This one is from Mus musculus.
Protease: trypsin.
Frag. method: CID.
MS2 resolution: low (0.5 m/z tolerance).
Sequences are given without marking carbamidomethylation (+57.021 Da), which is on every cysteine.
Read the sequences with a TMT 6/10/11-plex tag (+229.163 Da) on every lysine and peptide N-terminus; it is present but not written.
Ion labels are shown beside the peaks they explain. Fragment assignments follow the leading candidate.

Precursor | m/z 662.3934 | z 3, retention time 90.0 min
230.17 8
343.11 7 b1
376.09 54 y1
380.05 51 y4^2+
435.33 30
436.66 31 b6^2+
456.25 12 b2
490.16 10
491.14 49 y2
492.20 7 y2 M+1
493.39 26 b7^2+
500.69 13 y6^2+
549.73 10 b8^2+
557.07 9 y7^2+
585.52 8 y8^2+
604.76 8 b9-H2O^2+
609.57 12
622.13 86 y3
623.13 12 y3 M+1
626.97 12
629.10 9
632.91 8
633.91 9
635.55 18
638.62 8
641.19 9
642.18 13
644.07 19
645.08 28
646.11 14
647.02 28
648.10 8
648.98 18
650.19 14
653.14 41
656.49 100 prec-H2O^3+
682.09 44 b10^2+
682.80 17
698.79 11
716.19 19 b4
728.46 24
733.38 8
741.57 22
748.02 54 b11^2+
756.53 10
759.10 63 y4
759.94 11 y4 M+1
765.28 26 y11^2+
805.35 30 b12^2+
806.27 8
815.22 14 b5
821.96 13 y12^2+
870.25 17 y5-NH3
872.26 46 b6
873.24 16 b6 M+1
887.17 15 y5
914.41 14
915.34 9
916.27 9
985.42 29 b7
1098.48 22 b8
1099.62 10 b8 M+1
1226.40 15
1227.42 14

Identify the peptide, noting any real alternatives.
LLPYVGLLQHMDK (99%)

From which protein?
SLIT and NTRK-like protein 5 (Slitrk5, Q810B7), residues 214 to 226.

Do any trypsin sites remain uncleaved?
There are none.